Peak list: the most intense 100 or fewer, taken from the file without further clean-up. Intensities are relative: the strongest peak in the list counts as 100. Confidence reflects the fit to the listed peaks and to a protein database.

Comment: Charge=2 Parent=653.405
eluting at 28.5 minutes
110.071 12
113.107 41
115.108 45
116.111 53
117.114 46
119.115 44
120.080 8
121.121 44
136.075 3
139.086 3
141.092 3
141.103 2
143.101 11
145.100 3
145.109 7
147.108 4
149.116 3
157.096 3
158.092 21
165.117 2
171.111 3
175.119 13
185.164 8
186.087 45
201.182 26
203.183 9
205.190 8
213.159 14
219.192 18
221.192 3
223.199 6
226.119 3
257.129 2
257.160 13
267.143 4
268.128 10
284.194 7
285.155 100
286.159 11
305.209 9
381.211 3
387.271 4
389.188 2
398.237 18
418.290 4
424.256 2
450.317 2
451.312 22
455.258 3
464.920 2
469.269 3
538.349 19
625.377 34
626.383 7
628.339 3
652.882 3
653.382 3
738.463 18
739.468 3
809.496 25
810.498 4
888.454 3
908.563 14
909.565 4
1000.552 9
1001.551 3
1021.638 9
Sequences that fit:
1. NAVIVALSSK(itraq8) (prob. 0.99)
PTMs: an iTRAQ 8-plex tag on K10
Chemical formula: C51[13C]7H104N15[15N]O17
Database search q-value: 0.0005
Stretches of unproven order: N1-A2
Assignments: 285.155: b3 | 116.111: reporter ion | 117.114: reporter ion | 186.087: b2 | 115.108: reporter ion | 121.121: reporter ion | 119.115: reporter ion | 113.107: reporter ion | 625.377: y3 | 809.496: y5 | 451.312: y1 | 158.092: a2 | 538.349: y2 | 398.237: b4 | 738.463: y4 | 908.563: y6 | 213.159: int(VI) | 257.160: a3 | 286.159: b3 13C | 268.128: b3-NH3 | 305.209: cleaved tag | 1021.638: y7 | 185.164: int(VI-CO) | 284.194: int(AVI) | 626.383: y3 13C | 810.498: y5 13C | 909.565: y6 13C | 267.143: b3-H2O | 171.111: int(AV) | 381.211: b4-NH3 | 739.468: y4 13C

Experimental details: The peptides come from proteins digested with trypsin. Acquisition instrument: Q Exactive.